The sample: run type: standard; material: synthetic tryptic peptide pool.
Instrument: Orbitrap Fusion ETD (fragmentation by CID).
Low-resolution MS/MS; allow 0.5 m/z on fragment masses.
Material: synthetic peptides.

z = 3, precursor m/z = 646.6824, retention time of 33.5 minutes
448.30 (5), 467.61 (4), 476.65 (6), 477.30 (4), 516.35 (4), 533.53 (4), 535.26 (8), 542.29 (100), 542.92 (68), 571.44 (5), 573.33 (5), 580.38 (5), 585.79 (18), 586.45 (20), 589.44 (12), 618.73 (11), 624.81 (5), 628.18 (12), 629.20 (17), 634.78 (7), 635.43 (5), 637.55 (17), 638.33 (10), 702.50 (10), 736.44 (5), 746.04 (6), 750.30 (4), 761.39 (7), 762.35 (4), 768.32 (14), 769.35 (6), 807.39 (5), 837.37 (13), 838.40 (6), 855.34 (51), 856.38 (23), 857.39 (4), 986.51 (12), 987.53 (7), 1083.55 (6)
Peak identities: 448.30 (y4); 535.26 (y5 +S); 761.39 (y7 +II); 986.51 (y9 +PQ); 1083.55 (y10 +P); 542.29 (y10++); 585.79 (y11++ +S); 635.43 (y12++ +V); 768.32 (b8); 855.34 (b9 +S); 476.65 (b10++ +P); 589.44 (b12++ +PQ); 702.50 (b14++ +II); 746.04 (b15++ +S); 750.30 (b8-H2O); 837.37 (b9-H2O); 762.35 (y7 M+1); 769.35 (b8 M+1); 838.40 (b9-H2O M+1); 856.38 (b9 M+1); 987.53 (y9 M+1)
Proposed peptides:
  SVNHGSSVSPPQIISSTIK, probability 90%
Precursor error: +1.8 ppm
Matched intensity: 60%
Bond coverage: 7 of 18
Measured neutral mass: 1937.025 Da
Residues the ladder does not order: S1-S7, P11-Q12, S16-K19